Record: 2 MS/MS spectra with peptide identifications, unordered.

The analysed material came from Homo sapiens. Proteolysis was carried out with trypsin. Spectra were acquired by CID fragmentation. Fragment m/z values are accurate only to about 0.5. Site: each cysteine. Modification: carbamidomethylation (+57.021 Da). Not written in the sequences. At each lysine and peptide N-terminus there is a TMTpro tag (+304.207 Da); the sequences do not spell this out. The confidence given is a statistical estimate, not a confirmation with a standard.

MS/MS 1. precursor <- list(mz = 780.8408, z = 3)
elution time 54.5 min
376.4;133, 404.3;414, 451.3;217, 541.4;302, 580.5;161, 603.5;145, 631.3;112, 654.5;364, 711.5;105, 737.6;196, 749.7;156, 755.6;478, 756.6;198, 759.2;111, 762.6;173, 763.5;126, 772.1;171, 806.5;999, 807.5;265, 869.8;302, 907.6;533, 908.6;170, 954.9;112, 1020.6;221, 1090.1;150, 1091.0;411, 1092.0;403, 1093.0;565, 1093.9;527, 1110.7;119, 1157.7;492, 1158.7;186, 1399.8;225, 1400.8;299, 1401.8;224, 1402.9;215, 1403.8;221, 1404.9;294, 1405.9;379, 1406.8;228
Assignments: 451.3 y1 | 869.8 y7^2 | 580.5 y7^3 | 954.9 y9^2 | 603.5 b3
Sequence: QVAPEKPVKK [very likely, 90%]

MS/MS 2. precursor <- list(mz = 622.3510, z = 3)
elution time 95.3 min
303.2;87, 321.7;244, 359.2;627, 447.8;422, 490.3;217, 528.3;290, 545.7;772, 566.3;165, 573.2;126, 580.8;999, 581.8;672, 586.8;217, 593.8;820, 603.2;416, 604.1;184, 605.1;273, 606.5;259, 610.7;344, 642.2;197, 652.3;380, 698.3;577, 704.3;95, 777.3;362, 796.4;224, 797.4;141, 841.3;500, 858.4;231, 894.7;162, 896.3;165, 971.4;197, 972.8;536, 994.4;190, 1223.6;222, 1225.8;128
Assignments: 359.2 y3 | 642.2 y6 | 321.7 y6^2 | 858.4 y8 | 971.4 y9 | 894.7 b5 | 1223.6 b8 | 528.3 y5-NH3 | 603.2 b8-H2O^2
Sequence: LYTLVLTDPDAPSR [very likely, 85%]